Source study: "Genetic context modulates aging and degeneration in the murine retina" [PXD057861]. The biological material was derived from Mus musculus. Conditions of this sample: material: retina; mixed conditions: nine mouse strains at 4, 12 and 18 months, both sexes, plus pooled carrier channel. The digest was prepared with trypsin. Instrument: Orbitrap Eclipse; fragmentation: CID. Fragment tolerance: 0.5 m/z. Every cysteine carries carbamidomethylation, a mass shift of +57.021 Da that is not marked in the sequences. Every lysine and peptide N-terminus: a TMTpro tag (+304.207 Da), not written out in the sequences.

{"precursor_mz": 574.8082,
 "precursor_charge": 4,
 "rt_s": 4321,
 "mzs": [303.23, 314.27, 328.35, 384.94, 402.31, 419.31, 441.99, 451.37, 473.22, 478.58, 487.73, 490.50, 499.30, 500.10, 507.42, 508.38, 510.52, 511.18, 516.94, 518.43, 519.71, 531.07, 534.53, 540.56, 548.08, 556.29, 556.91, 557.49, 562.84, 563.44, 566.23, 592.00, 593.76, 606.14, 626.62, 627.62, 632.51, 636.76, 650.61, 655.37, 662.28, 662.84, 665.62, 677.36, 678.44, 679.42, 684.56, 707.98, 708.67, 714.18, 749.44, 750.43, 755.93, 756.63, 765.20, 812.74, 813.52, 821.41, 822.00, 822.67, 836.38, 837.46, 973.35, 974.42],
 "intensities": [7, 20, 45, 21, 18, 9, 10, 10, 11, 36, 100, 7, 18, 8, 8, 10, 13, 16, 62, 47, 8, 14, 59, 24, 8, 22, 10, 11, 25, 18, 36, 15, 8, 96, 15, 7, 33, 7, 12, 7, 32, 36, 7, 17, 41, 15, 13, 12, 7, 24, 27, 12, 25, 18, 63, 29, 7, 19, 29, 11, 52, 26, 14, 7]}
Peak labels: 303.23: y3, 328.35: b3++, 384.94: b4++, 402.31: y4, 419.31: b1, 441.99: b5++, 487.73: y9++ or b10+++, 499.30: b6++, 510.52: y14+++, 516.94: b11+++, 518.43: b2, 540.56: b12+++, 606.14: b8++, 632.51: b14+++, 650.61: y12++, 655.37: b3, 662.84: b9++, 665.62: b15+++, 678.44: y6, 679.42: y6 isotope, 707.98: y13++, 749.44: y7, 750.43: y7 isotope, 765.20: y14++, 821.41: y15++, 836.38: y8, 837.46: y8 isotope, 973.35: y9, 974.42: y9 isotope
Interpretation: NVHINDNVLHSAFEVGAR (confidence 0.99)
Mods: only the fixed ones
Molecular formula: C94[13C]7H159N29[15N]2O30
Theoretical neutral mass: 2295.2045 Da
Explained intensity: 59%
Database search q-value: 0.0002
Protein: GDP-L-fucose synthase (Gfus, P23591)
Protein positions: 90-107
Species: Mus musculus
Precursor neutral mass: 2295.204 Da
Stretches of unproven order: N7-V8, F13-E14, G16-R18